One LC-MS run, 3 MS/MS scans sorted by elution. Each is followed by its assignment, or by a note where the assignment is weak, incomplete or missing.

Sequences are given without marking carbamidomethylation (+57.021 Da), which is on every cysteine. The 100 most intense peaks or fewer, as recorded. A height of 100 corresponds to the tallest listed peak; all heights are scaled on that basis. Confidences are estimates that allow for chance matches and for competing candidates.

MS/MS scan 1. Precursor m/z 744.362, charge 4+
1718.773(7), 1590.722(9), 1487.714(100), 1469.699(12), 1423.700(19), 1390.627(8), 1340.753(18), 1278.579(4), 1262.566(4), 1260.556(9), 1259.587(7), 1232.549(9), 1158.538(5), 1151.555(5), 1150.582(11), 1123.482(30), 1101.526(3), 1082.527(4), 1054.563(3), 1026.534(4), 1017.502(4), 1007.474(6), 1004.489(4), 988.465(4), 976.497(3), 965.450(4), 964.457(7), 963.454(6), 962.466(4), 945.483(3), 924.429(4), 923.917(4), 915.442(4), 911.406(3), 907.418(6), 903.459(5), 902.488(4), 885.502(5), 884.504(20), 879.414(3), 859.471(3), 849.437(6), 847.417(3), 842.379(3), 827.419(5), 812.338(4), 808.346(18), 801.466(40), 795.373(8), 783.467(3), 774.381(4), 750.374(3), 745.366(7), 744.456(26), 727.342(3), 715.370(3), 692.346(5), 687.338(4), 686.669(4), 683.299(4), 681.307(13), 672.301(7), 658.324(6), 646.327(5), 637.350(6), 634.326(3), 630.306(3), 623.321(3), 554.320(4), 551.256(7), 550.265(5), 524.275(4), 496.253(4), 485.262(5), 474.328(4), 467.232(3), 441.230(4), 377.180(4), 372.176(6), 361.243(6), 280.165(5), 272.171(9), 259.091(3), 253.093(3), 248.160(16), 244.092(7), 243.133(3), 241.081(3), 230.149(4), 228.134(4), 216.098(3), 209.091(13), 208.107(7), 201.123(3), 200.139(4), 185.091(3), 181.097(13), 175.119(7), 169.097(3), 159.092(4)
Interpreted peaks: 1487.714 (p^2+), 801.466 (y7), 1123.482 (b10-H2O), 884.504 (y8-H3PO4), 1423.700 (y24^2+), 808.346 (b7-H2O), 248.160 (y2), 209.091 (b2-NH3), 681.307 (b12-H2O^2+), 1590.722 (b14-NH3), 1260.556 (b11-H2O), 795.373 (b14-H2O^2+), 1718.773 (b15-H2O), 551.256 (b5-NH3), 208.107 (b2-H2O), 1259.587 (y21-H2O^2+), 964.457 (y8-H2O), 907.418 (b8-H2O), 361.243 (y3), 550.265 (b5-H2O), 885.502 (y8-H3PO4 isotope), 474.328 (y4), 1278.579 (b11), 230.149 (y2-H2O), 988.465 (b17-NH3^2+), 554.320 (int(PTELL)), 923.917 (b16-H2O^2+), 783.467 (y7-H2O)
Interpretation: QPVNEEEVTDHTIDEKKT(ph)PTELLTK (confidence 50%); alternatively QPVNEEEVT(ph)DHTIDEKKTPTELLTK (confidence 15%)
The doubt is over which residue is modified.

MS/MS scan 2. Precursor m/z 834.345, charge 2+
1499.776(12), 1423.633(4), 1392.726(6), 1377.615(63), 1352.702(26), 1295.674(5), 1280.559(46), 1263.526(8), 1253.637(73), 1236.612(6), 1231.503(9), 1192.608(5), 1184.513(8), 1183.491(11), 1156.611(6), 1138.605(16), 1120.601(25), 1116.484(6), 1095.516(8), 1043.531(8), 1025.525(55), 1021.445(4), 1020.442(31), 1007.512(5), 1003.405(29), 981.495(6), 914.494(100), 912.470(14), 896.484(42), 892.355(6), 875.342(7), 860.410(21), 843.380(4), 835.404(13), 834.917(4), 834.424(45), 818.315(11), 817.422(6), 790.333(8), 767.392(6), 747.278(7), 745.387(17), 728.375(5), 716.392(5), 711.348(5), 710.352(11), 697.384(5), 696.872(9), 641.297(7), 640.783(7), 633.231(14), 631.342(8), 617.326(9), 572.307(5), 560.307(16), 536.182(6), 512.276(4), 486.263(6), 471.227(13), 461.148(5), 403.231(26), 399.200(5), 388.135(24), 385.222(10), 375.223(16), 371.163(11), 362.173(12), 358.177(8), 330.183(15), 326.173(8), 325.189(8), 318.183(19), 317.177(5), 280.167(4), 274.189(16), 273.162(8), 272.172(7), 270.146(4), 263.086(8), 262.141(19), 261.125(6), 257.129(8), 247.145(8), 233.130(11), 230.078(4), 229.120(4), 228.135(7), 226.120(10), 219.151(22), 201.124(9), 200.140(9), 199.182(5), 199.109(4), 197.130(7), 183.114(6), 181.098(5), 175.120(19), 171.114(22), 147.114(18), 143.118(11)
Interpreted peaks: no ion series assigned
Interpretation: not identified

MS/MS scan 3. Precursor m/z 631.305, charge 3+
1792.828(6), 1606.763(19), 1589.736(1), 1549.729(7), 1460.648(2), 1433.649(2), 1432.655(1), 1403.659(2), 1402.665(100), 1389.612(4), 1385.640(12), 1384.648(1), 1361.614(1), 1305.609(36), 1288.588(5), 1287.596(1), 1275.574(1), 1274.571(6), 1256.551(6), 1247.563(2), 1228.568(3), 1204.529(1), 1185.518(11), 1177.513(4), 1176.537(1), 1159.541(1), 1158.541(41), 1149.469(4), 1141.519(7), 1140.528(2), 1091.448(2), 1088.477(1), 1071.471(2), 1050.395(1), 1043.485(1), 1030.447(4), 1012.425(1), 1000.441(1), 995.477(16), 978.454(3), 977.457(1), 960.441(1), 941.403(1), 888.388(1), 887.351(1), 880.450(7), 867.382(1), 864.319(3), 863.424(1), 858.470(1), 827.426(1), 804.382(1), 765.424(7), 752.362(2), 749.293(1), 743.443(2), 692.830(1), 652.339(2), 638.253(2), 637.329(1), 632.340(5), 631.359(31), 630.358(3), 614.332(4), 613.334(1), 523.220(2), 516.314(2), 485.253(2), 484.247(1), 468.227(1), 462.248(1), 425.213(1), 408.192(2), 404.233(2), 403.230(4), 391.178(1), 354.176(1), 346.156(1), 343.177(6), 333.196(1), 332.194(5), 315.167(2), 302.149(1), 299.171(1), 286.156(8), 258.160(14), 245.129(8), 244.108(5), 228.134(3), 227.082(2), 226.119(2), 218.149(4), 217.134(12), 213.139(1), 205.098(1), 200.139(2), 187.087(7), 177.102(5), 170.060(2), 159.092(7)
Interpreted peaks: 1402.665 (y12), 1158.541 (y10), 1305.609 (y11), 1606.763 (y14), 995.477 (y9), 258.160 (a2), 1385.640 (y12-NH3), 217.134 (int(FP-CO)), 286.156 (b2), 245.129 (int(FP)), 1141.519 (y10-NH3), 159.092 (W immonium), 1549.729 (y13), 1792.828 (y15), 343.177 (b3), 177.102 (int(GF-CO)), 1288.588 (y11-NH3), 332.194 (y3), 244.108 (int(WG)), 1149.469 (b9), 403.230 (y4), 218.149 (y2), 978.454 (y9-NH3), 228.134 (int(IN)), 1140.528 (y10-H2O), 315.167 (y3-NH3), 1403.659 (y12 isotope), 200.139 (y2-H2O), 743.443 (y7), 408.192 (int(PFY)), 404.233 (y4 isotope), 516.314 (y5), 299.171 (int(NLA)), 302.149 (int(GFP)), 205.098 (int(GF)), 1287.596 (y11-H2O), 613.334 (y6-NH3), 858.470 (y8), 1384.648 (y12-H2O), 391.178 (int(WGF)), 692.830 (y12-H2O^2+), 1589.736 (y14-NH3), 333.196 (y3 isotope), 1159.541 (y10 isotope)
Interpretation: VWGFPFYDDINLANAK with a sodium ion in place of a proton (+21.982 Da) (unlocalised) (confidence 90%)

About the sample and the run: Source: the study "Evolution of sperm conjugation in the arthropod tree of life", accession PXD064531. Peptides were produced with trypsin as the protease. The mass spectrometer was Orbitrap Fusion Lumos.